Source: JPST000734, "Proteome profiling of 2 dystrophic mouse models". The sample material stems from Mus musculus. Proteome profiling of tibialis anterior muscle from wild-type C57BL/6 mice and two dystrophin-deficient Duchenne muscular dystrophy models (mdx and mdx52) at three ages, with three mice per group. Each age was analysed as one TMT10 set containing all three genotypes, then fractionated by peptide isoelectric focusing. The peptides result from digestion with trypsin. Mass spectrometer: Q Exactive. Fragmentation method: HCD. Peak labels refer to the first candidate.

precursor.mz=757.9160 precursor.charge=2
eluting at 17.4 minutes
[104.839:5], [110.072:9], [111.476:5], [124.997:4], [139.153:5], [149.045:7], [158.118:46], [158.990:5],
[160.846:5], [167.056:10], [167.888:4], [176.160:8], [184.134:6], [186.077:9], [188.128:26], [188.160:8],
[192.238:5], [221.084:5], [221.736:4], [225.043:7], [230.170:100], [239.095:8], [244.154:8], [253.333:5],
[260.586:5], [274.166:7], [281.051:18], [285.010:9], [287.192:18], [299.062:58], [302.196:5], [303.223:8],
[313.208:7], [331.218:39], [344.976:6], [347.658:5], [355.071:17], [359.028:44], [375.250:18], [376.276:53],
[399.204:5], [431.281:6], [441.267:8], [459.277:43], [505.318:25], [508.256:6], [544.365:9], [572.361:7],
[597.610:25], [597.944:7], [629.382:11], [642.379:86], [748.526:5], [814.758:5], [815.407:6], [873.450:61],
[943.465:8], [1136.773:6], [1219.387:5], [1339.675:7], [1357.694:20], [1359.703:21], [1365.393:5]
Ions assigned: 376.276: y1+ +K[TMT6plex], 505.318: y2+ +E, 642.379: y3+ +H, 943.465: y6+ +GED, 331.218: b1+ +[TMT6plex]-T, 459.277: b2+ +Q, 572.361: b3+ +L, 629.382: b4+ +G, 873.450: b6+ +ED, 441.267: b2-H2O+, 303.223: a1+, 431.281: a2+, 544.365: a3+, 110.072: immonium H, 230.170: tag ion
Possible peptides: {"[TMT6plex]-TQLGEDHEK[TMT6plex]": "very high, 99%"}
Modified residues: a TMT 6/10/11-plex tag on the N-terminus and a TMT 6/10/11-plex tag on K9; Elemental formula: C59[13C]8H109N15[15N]2O22; Calculated monoisotopic mass: 1513.8142 Da; Mass error: +2.1 ppm; Bonds covered: 7 of 8; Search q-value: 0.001; Neutral mass: 1513.817 Da